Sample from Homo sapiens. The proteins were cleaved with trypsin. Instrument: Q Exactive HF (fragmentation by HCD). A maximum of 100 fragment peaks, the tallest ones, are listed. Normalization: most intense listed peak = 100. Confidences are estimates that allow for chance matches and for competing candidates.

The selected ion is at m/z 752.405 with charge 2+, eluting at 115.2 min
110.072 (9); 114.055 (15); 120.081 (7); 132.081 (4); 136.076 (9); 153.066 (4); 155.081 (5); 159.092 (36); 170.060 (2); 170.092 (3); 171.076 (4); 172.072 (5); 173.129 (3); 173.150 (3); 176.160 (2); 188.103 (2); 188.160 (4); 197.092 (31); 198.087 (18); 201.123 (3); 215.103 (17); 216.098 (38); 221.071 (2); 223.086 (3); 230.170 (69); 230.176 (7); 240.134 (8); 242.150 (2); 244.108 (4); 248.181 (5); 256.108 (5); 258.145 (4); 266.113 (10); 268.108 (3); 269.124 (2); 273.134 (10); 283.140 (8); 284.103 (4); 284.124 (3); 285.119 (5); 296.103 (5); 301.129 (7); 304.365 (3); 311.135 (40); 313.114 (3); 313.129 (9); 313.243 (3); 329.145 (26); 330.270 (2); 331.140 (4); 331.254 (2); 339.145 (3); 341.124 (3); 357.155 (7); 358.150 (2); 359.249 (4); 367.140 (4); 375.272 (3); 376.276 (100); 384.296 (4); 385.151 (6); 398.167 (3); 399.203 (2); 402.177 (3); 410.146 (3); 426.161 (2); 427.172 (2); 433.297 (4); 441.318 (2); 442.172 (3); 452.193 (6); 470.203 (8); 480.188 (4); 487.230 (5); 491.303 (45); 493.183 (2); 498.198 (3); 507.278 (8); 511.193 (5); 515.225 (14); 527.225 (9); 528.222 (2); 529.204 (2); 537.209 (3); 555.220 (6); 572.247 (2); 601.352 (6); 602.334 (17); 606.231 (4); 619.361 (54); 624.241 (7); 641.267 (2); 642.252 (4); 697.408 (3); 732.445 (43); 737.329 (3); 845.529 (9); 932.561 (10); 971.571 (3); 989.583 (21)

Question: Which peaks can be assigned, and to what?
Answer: 376.276 -> y1; 491.303 -> y2; 619.361 -> y3; 732.445 -> y4; 845.529 -> y5; 932.561 -> y6; 989.583 -> y7; 114.055 -> b1; 215.103 -> b2; 329.145 -> b3; 515.225 -> b4; 572.247 -> b5; 359.249 -> y1-NH3; 601.352 -> y3-H2O; 602.334 -> y3-NH3; 971.571 -> y7-H2O; 197.092 -> b2-H2O; 311.135 -> b3-H2O; 498.198 -> b4-NH3; 555.220 -> b5-NH3; 641.267 -> b6-H2O; 642.252 -> b6-NH3; 487.230 -> a4; 173.129 -> int SL-CO; 188.103 -> int TN-CO; 198.087 -> int TN-H2O; 201.123 -> int SL; 216.098 -> int TN; 240.134 -> int GSL-H2O; 242.150 -> int LQ; 244.108 -> int WG; 258.145 -> int GSL; 273.134 -> int NW-CO; 301.129 -> int NW; 313.129 -> int WGS-H2O; 331.140 -> int WGS; 358.150 -> int NWG; 402.177 -> int TNW; 159.092 -> W immonium; 230.170 -> whole tag

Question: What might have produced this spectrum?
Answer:
  [Acetyl]-ATNWGSLLQDK[TMT6plex] (confidence 99%)